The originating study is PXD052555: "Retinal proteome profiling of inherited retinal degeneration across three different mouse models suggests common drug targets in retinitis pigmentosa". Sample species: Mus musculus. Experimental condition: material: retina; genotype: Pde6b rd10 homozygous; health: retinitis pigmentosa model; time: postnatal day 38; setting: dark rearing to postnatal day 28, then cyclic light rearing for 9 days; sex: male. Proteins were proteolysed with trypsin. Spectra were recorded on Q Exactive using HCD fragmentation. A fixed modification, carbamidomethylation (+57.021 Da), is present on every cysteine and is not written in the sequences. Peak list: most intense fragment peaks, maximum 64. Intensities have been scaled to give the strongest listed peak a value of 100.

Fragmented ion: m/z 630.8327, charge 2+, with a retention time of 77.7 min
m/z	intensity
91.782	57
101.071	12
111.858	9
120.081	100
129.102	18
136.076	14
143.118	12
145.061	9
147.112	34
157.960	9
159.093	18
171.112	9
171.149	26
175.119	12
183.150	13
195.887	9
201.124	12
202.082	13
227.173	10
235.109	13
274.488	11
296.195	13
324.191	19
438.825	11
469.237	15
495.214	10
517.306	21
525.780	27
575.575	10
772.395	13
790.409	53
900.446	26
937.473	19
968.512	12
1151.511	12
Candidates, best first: {"[Gln->pyro-Glu]-QVLFSADDRVK": "very strong"}
Modified residues: cyclisation to pyroglutamate on the N-terminus
Molecular formula: C56H89N15O18
Monoisotopic mass: 1259.6510 Da
Mass error: -0.1 ppm
Matched intensity: 53%
Bonds covered: 5 of 10
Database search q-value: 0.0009
From protein: Fructose-bisphosphate aldolase C (Aldoc, P05063)
Measured neutral mass: 1259.651 Da
Residues the ladder does not order: Q1-V2, S5-D7, D8-V10
Fragment annotation: [(147.11, "y_1+"), (517.31, "y_4+"), (790.41, "y_7+"), (937.47, "y_8+"), (469.24, "y_8++"), (525.78, "y_9++"), (324.19, "b_3+"), (129.10, "y_1-H2O+"), (772.40, "y_7-H2O+"), (296.20, "a_3+"), (235.11, "internal-FS"), (101.07, "immonium Q"), (120.08, "immonium F")]